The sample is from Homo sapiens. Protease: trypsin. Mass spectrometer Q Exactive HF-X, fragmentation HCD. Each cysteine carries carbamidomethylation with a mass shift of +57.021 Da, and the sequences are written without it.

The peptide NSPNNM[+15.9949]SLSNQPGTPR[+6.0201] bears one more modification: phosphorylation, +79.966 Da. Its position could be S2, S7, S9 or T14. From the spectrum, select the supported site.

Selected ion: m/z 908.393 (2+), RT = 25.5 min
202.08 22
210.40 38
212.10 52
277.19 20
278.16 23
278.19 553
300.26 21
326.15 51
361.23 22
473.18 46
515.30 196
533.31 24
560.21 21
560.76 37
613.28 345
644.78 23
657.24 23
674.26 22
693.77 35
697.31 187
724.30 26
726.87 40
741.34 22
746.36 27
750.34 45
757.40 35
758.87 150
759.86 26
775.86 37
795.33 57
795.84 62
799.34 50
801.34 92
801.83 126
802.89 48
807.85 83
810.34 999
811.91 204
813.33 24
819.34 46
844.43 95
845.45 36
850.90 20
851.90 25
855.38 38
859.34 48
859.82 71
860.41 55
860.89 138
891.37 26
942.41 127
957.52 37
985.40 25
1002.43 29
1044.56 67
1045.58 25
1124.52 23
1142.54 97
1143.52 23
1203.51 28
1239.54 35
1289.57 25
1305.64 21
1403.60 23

The site turns out to be T14: NSPNNM[+15.9949]SLSNQPGT[+79.9663]PR[+6.0201]. The modification must be on T14, not on S9, to fit y5+ at 613.28, y7+ at 855.38 and b11+ at 1203.51. The evidence from y5+ at 613.28, y7+ at 855.38 and y8+ at 942.41 fits T14 and not S7. The observation of y5+ at 613.28, y8+ at 942.41 and y10+ at 1142.54 is consistent with T14 and inconsistent with S2.

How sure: 99%
Peak labels: 278.19 = y2+, 613.28 = y5+, 741.34 = y6+, 855.38 = y7+, 942.41 = y8+, 1142.54 = y10+, 1289.57 = y11+, 1403.60 = y12+, 807.85 = y14++, 202.08 = b2+, 674.26 = b6+, 1203.51 = b11+, 361.23 = y3-H3PO4+, 515.30 = y5-H3PO4+, 757.40 = y7-H3PO4+, 844.43 = y8-H3PO4+, 957.52 = y9-H3PO4+, 1044.56 = y10-H3PO4+, 1124.52 = y10-H2O+, 1305.64 = y12-H3PO4+, 758.87 = y14-H3PO4++, 775.86 = y14-CH4SO++, 799.34 = y14-NH3++, 657.24 = b6-NH3+, 212.10 = internal-PN, 326.15 = internal-PNN, 473.18 = internal-PNNM[+15.9949], 560.21 = internal-PNNM[+15.9949]S